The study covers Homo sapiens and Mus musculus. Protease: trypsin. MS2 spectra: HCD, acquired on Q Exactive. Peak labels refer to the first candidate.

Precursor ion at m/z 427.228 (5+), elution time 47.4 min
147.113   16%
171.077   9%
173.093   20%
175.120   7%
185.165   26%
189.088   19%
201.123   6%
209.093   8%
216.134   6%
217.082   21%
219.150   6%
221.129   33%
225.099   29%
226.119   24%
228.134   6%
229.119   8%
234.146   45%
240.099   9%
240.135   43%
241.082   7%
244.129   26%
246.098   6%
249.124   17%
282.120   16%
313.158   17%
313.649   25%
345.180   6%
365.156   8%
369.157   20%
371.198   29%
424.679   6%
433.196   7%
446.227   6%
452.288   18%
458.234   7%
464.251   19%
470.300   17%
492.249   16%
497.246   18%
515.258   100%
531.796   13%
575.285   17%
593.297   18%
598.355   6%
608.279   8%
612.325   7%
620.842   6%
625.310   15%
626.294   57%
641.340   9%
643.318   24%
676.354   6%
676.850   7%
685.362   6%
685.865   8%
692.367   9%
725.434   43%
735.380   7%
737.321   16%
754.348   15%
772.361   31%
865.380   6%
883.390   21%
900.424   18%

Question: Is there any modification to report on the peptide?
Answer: Negative.

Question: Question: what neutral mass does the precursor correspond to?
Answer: By the relation M = (m/z − 1.00728) × 5, M is 2131.104 Da.

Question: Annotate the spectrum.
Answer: 147.113 is y1 +K, 234.146 is y2 +S, 458.234 is y4 +SH, 515.258 is y5 +G, 643.318 is y6 +Q, 772.361 is y7 +E, 900.424 is y8 +Q, 620.842 is y11^2+ +KLV, 685.362 is y12^2+ +E, 173.093 is b2 +AT, 216.134 is y2-H2O, 497.246 is y5-H2O, 249.124 is y5-H2O^2+, 625.310 is y6-H2O, 626.294 is y6-NH3, 313.158 is y6-H2O^2+, 313.649 is y6-NH3^2+, 754.348 is y7-H2O, 883.390 is y8-NH3, 612.325 is y11-NH3^2+, 676.354 is y12-H2O^2+, 676.850 is y12-NH3^2+, 189.088 is internal TD-CO, 201.123 is internal VE-CO, 217.082 is internal TD, 225.099 is internal SH, 228.134 is internal VQ, 229.119 is internal VE, 244.129 is internal DK, 282.120 is internal GSH, 345.180 is internal TDK, 446.227 is internal TDKT, 470.300 is internal VEKL, 492.249 is internal DKTF, 685.865 is y12^2+ 13C

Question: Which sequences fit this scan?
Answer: ATDKTFVEKLVQEQGSHSK
Match confidence: very high
Other candidates: none